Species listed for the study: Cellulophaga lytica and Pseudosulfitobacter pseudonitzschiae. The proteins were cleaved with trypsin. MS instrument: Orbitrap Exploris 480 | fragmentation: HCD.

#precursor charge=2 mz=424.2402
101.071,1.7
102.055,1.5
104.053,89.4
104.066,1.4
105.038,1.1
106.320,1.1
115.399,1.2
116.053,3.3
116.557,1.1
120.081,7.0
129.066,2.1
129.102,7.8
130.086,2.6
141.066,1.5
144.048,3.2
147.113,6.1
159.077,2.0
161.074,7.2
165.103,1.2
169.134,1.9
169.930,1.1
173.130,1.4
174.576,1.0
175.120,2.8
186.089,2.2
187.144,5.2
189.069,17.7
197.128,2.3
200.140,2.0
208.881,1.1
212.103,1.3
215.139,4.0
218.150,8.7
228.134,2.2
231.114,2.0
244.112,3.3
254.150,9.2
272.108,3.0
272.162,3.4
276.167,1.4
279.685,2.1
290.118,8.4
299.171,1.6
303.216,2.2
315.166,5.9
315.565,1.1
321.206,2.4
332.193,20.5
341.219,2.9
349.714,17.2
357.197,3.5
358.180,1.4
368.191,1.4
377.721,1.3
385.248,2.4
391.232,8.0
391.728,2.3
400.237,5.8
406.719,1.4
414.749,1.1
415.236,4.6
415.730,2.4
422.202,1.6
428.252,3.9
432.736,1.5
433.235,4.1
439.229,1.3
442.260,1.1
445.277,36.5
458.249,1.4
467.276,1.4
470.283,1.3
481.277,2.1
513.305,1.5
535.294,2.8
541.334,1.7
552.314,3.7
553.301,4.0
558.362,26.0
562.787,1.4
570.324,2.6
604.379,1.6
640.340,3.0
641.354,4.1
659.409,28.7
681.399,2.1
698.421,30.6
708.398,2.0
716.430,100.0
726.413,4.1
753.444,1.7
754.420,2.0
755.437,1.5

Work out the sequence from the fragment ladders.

Precursor m/z 424.2402 at 2+ works out to 846.466 Da neutral mass.

Take water plus a proton (19.018) as the start and read the y series from the C-terminus:
y1 147.113: +128.095 = K
y2 218.150: +71.037 = A
y3 332.193: +114.043 = N
y4 445.277: +113.084 = L/I
y5 558.362: +113.085 = L/I
y6 659.409: +101.047 = T
y7 716.430: +57.021 = G
From the final y ion to the full peptide (MH+): 131.04 = M

We read the b series from the N-terminus, starting from a proton (1.007):
b2 189.069: +188.062 = a mass that would fit G + M, or S + T
b3 290.118: +101.049 = T

MGTLLNAK matches; calculated mass 846.463 Da. Caveat: nothing in these steps tells L from I.

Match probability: 99%
Ion assignments:
716.43,y7
104.05,immonium M
445.28,y4
698.42,y7-H2O
659.41,y6
558.36,y5
332.19,y3
189.07,b2
349.71,y7-H2O²⁺
254.15,internal GTL-H2O
218.15,y2
290.12,b3
129.10,y1-H2O
161.07,a2
147.11,y1
315.17,y3-NH3
187.14,internal TL-CO
415.24,precursor-H2O²⁺
215.14,internal TL
428.25,y4-NH3
272.16,internal GTL
272.11,b3-H2O
341.22,internal LLN
130.09,y1-NH3
385.25,internal GTLL
415.73,precursor-NH3²⁺
321.21,y6-H2O²⁺
197.13,internal TL-H2O
228.13,internal LN
186.09,internal NA
279.69,y5²⁺
159.08,internal GT
200.14,y2-H2O
541.33,y5-NH3
299.17,internal LNA
141.07,internal GT-H2O